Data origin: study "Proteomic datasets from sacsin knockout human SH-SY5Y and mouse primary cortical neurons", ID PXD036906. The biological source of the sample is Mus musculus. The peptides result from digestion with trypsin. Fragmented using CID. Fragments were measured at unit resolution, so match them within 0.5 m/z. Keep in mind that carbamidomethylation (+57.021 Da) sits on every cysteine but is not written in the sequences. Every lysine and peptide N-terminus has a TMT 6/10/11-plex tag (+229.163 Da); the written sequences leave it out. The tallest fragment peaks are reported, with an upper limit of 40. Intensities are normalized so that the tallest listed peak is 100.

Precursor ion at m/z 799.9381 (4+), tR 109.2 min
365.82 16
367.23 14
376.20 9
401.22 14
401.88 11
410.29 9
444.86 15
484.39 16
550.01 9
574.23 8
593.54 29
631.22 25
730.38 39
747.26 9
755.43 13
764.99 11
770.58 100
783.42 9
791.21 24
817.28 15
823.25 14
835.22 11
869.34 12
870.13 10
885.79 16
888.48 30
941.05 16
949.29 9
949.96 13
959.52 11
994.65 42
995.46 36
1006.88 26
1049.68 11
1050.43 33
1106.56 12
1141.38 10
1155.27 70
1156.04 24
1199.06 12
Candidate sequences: {"AGMAAVASPISNCDLESFAQTLKK": "99%"}
Modified residues: only the fixed ones; Molecular formula: C131[13C]12H237N32[15N]3O42S2; Theoretical neutral mass: 3195.7240 Da; Explained intensity: 52%; Cleavages seen: 11 of 23; From protein: Long-chain fatty acid transport protein 4 (Slc27a4, Q91VE0); Protein positions: 548-571; Residues whose order the peaks leave open: A1-A5, C13-L15, E16-L22
Fragment matches: y2^2+ at 367.23; y1 at 376.20; b5 at 631.22; b6 or b13^2+ at 730.38; y9^2+ at 755.43; y16^3+ at 770.58; b7-18 at 783.42; y18^3+ at 823.25; b8 at 888.48; y12^2+ at 949.96; y13^2+ at 1006.88; y14^2+ at 1050.43; y15^2+ at 1106.56; y16^2+ at 1155.27; y17^2+ at 1199.06